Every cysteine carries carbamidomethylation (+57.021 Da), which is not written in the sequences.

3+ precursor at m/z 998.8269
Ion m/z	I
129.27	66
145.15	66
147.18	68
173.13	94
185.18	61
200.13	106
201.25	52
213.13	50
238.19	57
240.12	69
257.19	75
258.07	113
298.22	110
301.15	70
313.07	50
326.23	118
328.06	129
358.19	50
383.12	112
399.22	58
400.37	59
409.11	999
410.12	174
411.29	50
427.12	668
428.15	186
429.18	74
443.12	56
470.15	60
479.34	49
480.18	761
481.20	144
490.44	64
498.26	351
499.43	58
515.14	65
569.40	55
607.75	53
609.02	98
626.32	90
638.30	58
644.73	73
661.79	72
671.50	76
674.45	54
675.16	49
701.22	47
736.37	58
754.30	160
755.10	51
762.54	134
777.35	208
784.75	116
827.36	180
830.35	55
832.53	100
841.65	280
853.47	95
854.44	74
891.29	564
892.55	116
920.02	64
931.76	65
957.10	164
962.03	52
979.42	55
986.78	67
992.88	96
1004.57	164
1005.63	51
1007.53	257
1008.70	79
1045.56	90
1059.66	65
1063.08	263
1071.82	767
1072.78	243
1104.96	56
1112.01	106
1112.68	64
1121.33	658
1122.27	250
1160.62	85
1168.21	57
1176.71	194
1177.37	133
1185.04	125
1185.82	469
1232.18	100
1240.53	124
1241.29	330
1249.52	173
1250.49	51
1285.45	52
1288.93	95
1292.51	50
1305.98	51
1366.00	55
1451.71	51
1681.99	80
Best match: [Gln->pyro-Glu]-QDVTAQQVETMVETYKGVIETGGGTIEK - 99%
Modifications: cyclisation to pyroglutamate on the N-terminus; Monoisotopic mass: 2993.4539 Da; Error: +1.6 ppm; Bond coverage: 15 of 27; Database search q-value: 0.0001; Organism: Methylorubrum extorquens; Measured neutral mass: 2993.459 Da
Assignments: 147.18 [y1]; 490.44 [y4]; 762.54 [y8]; 1004.57 [y10]; 1160.62 [y12]; 1288.93 [y13]; 1451.71 [y14]; 777.35 [y15++]; 1681.99 [y16]; 841.65 [y16++]; 1071.82 [y20++]; 1121.33 [y21++]; 1185.04 [y22++]; 1249.52 [y23++]; 326.23 [b3]; 427.12 [b4]; 498.26 [b5]; 626.32 [b6]; 754.30 [b7]; 853.47 [b8]; 258.07 [y2-H2O]; 832.53 [y16-H2O++]; 409.11 [b4-H2O]; 480.18 [b5-H2O]; 736.37 [b7-H2O]; 298.22 [a3]; 399.22 [a4]; 891.29 [y9 or y17++]; 992.88 [p-H2O+++]; 410.12 [b4-H2O isotope]; 428.15 [b4 isotope]; 499.43 [b5 isotope]; 755.10 [b7 isotope]; 1005.63 [y10 isotope]

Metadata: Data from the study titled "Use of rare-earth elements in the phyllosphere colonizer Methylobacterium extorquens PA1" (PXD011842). Sample organism: Methylorubrum extorquens PA1. Recorded for this sample: strain: PA1; material: bacterial cells. Digestion was done with trypsin. Instrument = Orbitrap Fusion; fragmentation = HCD. Fragment masses are of low resolution, good to about 0.5 m/z.